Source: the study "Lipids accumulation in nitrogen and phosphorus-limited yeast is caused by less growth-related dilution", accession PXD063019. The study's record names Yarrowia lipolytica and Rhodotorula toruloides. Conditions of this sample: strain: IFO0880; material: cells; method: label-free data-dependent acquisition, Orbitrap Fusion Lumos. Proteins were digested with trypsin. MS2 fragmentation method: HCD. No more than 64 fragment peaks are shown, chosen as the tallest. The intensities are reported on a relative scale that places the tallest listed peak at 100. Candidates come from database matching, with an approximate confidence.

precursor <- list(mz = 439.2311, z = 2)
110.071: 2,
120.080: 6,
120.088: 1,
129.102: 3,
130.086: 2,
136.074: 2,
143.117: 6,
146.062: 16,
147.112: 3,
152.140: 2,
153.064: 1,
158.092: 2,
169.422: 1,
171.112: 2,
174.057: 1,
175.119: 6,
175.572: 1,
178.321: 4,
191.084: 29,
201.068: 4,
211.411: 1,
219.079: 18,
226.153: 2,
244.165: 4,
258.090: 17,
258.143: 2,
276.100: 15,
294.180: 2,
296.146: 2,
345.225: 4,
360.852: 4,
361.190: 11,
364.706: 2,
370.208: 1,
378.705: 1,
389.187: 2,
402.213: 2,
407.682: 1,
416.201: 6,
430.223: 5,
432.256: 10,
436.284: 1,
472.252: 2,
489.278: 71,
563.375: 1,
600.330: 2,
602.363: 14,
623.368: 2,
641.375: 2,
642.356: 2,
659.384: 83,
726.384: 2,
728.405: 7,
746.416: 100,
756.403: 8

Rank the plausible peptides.
MSGLGSGLR (very high)

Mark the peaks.
143.12	int(GL-CO)
158.09	y1-NH3
171.11	int(GL)
175.12	y1
191.08	a2
201.07	b2-H2O
219.08	b2
258.09	b3-H2O
258.14	int(SGL)
276.10	b3
345.23	y3
361.19	a4
364.71	y8-H2O++
389.19	b4
430.22	precursor-H2O++
432.26	y4
472.25	y5-NH3
489.28	y5
602.36	y6
641.38	y7-H2O
642.36	y7-NH3
659.38	y7
728.41	y8-H2O
746.42	y8

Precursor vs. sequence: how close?
The calculated m/z is 439.2316, so the error is -1.2 ppm.

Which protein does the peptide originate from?
RNA helicase (AAT19DRAFT_10822, A0A2S9ZY25, Rhodotorula toruloides), residues 67 to 75; number of other genes with the same peptide: 2.

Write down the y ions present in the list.
y1, y3, y4, y5, y6, y7 and y8.